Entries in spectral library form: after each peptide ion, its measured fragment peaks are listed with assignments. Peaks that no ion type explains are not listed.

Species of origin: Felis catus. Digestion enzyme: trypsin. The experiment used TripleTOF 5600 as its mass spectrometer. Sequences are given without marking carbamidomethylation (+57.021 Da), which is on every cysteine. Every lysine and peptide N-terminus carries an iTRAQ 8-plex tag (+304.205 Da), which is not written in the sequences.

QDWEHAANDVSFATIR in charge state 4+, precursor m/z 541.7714
```
Mz:110.0742 intensity:1000 annotation:immonium H
Mz:694.3879 intensity:906 annotation:y6
Mz:460.2860 intensity:790 annotation:y4
Mz:548.2993 intensity:762 annotation:b2
Mz:175.1205 intensity:522 annotation:y1
Mz:1000.4781 intensity:499 annotation:b5
Mz:607.3492 intensity:479 annotation:y5
Mz:863.4328 intensity:400 annotation:b4
Mz:433.2650 intensity:371 annotation:b1
Mz:159.0945 intensity:316 annotation:immonium W
Mz:1371.6217 intensity:298 annotation:b9
Mz:305.2133 intensity:268 annotation:cleaved tag
Mz:389.2571 intensity:231 annotation:y3
Mz:1071.5114 intensity:204 annotation:b6
Mz:271.1783 intensity:181 annotation:y2-NH3
Mz:734.3695 intensity:177 annotation:b3
Mz:158.0944 intensity:168 annotation:y1-NH3
Mz:209.1051 intensity:164 annotation:internal HA
Mz:267.1082 intensity:158 annotation:internal EH
Mz:306.1471 intensity:119 annotation:internal SFA
Mz:181.1097 intensity:114 annotation:internal HA-CO
Mz:219.1136 intensity:108 annotation:internal FA
Mz:442.2797 intensity:103 annotation:y4-H2O
Mz:372.2257 intensity:90 annotation:y3-NH3
```
Confidence: very strong

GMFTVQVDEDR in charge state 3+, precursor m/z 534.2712
```
Mz:493.2683 intensity:1000 annotation:b2
Mz:175.1168 intensity:943 annotation:y1
Mz:723.3859 intensity:735 annotation:b4-H2O
Mz:419.1887 intensity:604 annotation:y3
Mz:633.2755 intensity:511 annotation:y5
Mz:465.2789 intensity:472 annotation:a2
Mz:290.1467 intensity:409 annotation:y2
Mz:761.3404 intensity:402 annotation:y6
Mz:612.3428 intensity:346 annotation:a3
Mz:158.0908 intensity:334 annotation:y1-NH3
Mz:640.3491 intensity:333 annotation:b3
```
Confidence: very strong

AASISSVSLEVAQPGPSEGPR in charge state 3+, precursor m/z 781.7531
```
Mz:796.3965 intensity:1000 annotation:y8
Mz:803.4599 intensity:227 annotation:b6-H2O
Mz:995.4859 intensity:199 annotation:y10
Mz:989.5684 intensity:191 annotation:b8-H2O
Mz:534.3192 intensity:169 annotation:b3
Mz:329.1944 intensity:138 annotation:y3
Mz:647.4012 intensity:138 annotation:b4
Mz:1007.5630 intensity:121 annotation:b8
Mz:734.4367 intensity:107 annotation:b5
Mz:699.3513 intensity:102 annotation:y7
Mz:821.4615 intensity:95 annotation:b6
Mz:376.2498 intensity:92 annotation:b1
Mz:516.3045 intensity:86 annotation:b3-H2O
Mz:175.1163 intensity:78 annotation:y1
Mz:447.2882 intensity:78 annotation:b2
Mz:924.4507 intensity:67 annotation:y9
Mz:201.1227 intensity:61 annotation:internal SI
Mz:1094.5636 intensity:60 annotation:y11
Mz:902.5261 intensity:59 annotation:b7-H2O
Mz:779.3732 intensity:58 annotation:y8-NH3
Mz:1249.6769 intensity:58 annotation:b10
Mz:173.1268 intensity:55 annotation:internal SI-CO
Mz:907.4236 intensity:55 annotation:y9-NH3
Mz:906.4465 intensity:55 annotation:y9-H2O
Mz:330.1668 intensity:48 annotation:internal SLE
Mz:629.3979 intensity:48 annotation:b4-H2O
Mz:920.5352 intensity:44 annotation:b7
Mz:642.3217 intensity:44 annotation:y6
Mz:716.4315 intensity:42 annotation:b5-H2O
Mz:312.1644 intensity:37 annotation:y3-NH3
Mz:243.1338 intensity:36 annotation:internal LE
Mz:1102.6323 intensity:36 annotation:b9-H2O
Mz:1223.5897 intensity:36 annotation:y12
```
Confidence: very strong